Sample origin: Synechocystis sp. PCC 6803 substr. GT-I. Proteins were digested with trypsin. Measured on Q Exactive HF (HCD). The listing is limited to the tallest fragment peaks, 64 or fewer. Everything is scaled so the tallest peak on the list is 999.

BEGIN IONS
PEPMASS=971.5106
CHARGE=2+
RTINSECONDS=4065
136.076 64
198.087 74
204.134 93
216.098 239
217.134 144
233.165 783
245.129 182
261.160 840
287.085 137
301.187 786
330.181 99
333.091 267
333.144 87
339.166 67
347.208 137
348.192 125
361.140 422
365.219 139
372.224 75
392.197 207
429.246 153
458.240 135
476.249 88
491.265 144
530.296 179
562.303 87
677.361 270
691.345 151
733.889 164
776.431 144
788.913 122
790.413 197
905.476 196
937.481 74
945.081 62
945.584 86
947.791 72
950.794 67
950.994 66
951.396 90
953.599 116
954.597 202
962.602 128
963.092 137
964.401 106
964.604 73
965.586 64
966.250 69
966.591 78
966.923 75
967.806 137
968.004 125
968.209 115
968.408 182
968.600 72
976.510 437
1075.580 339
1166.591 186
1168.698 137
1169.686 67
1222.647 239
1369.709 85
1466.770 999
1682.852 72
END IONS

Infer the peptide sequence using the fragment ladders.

A neutral mass of 1941.007 Da follows from the precursor at m/z 971.5106 with charge 2+.

From the C-terminus, the y series, with water plus one proton (19.018) as its origin:
y2 204.134: +185.116 = a gap consistent with G + K
y3 301.187: +97.053 = P
y4 372.224: +71.037 = A
y5 429.246: +57.022 = G
y6 530.296: +101.050 = T
y7 677.361: +147.065 = F
y8 776.431: +99.070 = V
y9 905.476: +129.045 = E
y10 976.510: +71.034 = A
y11 1075.580: +99.070 = V
y12 1222.647: +147.067 = F
y13 1369.709: +147.062 = F
y14 1466.770: +97.061 = P
Last y ion to whole peptide (MH+): 475.24 = residues left unassigned

b ladder, starting at 1.007 for a proton, read from the N-terminus:
b2 261.160: +260.153 = a gap consistent with F + L/I
b3 348.192: +87.032 = S
b4 476.249: +128.057 = Q
b? 1166.591: +690.342 = residues left unassigned

Sequence with mass gaps: [gap 260.153]SQPFFVAEVFTGAP[gap 185.116].

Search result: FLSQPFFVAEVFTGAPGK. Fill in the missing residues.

- FL: calculated 260.152, observed 260.153
- GK: calculated 185.116, observed 185.116
Calculated mass 1941.004 Da; observed 1941.007 Da.

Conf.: secure
Marked peaks: y14 1466.770; b2 261.160; y3 301.187; a2 233.165; y10 976.510; y11 1075.580; y7 677.361; y12 1222.647; internal SQ 216.098; internal PFF 392.197; y9 905.476; b10 1166.591; internal PF 245.129; y6 530.296; y14²⁺ 733.889; y5 429.246; internal PFFVAE 691.345; internal PF-CO 217.134; internal PFFV 491.265; y8 776.431; b4-H2O 458.240; b3 348.192; y15-H2O²⁺ 788.913; b3-H2O 330.181; y2 204.134; b4 476.249; internal PFFVA 562.303; y13 1369.709; y4 372.224; internal SQ-H2O 198.087